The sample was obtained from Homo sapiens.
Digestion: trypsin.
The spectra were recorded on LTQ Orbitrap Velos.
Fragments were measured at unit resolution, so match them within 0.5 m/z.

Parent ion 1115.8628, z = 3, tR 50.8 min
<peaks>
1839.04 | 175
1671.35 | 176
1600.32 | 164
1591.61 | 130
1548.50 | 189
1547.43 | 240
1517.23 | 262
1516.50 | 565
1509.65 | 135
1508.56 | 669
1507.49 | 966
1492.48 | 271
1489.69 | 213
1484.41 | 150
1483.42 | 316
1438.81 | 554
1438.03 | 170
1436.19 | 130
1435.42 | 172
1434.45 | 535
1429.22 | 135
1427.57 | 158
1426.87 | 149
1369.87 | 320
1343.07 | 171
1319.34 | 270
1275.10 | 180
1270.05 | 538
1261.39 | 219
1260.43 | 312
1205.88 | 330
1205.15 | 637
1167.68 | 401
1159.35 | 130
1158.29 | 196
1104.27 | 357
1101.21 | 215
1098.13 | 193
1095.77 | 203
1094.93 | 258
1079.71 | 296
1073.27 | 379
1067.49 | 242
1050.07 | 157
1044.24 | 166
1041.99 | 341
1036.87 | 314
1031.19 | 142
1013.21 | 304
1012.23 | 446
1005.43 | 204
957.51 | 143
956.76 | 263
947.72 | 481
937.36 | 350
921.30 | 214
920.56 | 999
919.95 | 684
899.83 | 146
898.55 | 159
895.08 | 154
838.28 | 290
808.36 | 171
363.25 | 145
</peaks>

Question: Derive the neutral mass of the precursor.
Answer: 3344.567 Da, found by subtracting 1.00728 from the m/z and multiplying the difference by 3.

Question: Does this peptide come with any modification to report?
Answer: Modified: yes (carbamidomethylation on C19).

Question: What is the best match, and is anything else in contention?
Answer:
1. KADGVHTVEPTEAGDYKLC[Carbamidomethyl]FDNSFSTISEK | 0.99

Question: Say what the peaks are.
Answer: y3 363.25, b8 808.36, y14^2 838.28, y8 898.55, b17^2 899.83, y15^2 919.95, b9 937.36, b18^2 956.76, b26^3 957.51, y9 1012.23, y9 M+1 1013.21, b19^2 1036.87, y29^3 1073.27, b20-H2O^2 or b20-NH3^2 1101.21, b21-H2O^2 1158.29, b21^2 1167.68, y21^2 1205.15, y22^2 1270.05, y23^2 1319.34, y24^2 1369.87, y25-H2O^2 1429.22, y12 1434.45, y25^2 1438.03, b27^2 1492.48, b15 1507.49, b15 M+1 1508.56, y27^2 1516.50, y13 1547.43, y13 M+1 1548.50, b29-NH3^2 or b29-H2O^2 1591.61, b29^2 or y29-H2O^2 1600.32

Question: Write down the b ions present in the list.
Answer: b8, b9, b15, b17, b18, b19, b21, b26 and b27.

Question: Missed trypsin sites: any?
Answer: Missed sites: 2, after K1 and K17.

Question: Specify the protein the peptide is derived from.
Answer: Transmembrane emp24 domain-containing protein 1 (TMED1, Q13445), residues 88 to 117.